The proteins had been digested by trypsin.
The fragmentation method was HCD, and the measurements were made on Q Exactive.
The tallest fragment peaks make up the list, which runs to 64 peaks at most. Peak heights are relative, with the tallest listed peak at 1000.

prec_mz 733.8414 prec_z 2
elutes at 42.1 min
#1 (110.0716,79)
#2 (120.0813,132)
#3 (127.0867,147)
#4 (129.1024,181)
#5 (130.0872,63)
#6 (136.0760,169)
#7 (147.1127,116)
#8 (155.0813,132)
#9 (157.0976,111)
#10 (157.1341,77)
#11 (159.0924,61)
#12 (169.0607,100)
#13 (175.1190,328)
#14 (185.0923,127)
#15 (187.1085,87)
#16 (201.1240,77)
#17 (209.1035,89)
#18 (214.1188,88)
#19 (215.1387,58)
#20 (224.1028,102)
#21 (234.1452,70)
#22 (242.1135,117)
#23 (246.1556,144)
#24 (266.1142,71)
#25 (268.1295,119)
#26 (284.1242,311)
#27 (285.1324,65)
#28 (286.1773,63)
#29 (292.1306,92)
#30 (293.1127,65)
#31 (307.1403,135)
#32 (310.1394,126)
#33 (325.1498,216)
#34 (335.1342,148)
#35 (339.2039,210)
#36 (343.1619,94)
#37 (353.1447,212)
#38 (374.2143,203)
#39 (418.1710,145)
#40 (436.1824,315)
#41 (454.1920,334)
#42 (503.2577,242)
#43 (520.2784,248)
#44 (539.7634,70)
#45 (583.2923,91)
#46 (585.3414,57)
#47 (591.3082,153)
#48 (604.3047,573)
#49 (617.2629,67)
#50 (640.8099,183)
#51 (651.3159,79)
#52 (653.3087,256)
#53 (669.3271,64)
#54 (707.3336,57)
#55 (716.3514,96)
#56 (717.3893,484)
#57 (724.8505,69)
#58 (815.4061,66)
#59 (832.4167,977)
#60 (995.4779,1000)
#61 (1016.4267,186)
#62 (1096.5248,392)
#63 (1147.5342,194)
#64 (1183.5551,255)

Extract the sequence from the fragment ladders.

The neutral mass is 1465.668 Da for the 2+ precursor at m/z 733.8414.

The y ions, taken from the C-terminus, build up from water plus a proton (19.018):
y1 175.1190: +156.1012 = R
y2 246.1556: +71.0366 = A
y3 374.2143: +128.0587 = Q
y4 503.2577: +129.0434 = E
y5 604.3047: +101.0470 = T
y6 717.3893: +113.0846 = L/I
y7 832.4167: +115.0274 = D
y8 995.4779: +163.0612 = Y
y9 1096.5248: +101.0469 = T
y10 1183.5551: +87.0303 = S
Whole peptide (MH+) minus the last y ion: 283.12 = maybe P + W; order not shown

Putting the steps together: <283.12>STYDLTEQAR. This is not a full sequence. L = Leu or Ile.

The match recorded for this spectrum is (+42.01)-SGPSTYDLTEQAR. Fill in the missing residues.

283.12 Da is (+42.01)-SGP, whose residues add up to 283.117.
The peptide's calculated mass is 1465.669 Da.

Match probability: 99%
Peak identities: 175.12 is y1, 246.16 is y2, 374.21 is y3, 503.26 is y4, 604.30 is y5, 717.39 is y6, 832.42 is y7, 995.48 is y8, 1096.52 is y9, 1183.56 is y10, 640.81 is y11++, 669.33 is y12++, 284.12 is b3, 539.76 is y9-H2O++, 169.06 is b2-H2O, 266.11 is b3-H2O, 353.14 is b4-H2O, 454.19 is b5-H2O, 617.26 is b6-H2O, 127.09 is internal GP-CO, 155.08 is internal GP, 157.10 is internal PS-CO, 185.09 is internal PS, 215.14 is internal LT, 224.10 is internal GPS-H2O, 242.11 is internal GPS, 343.16 is internal GPST, 136.08 is imm Y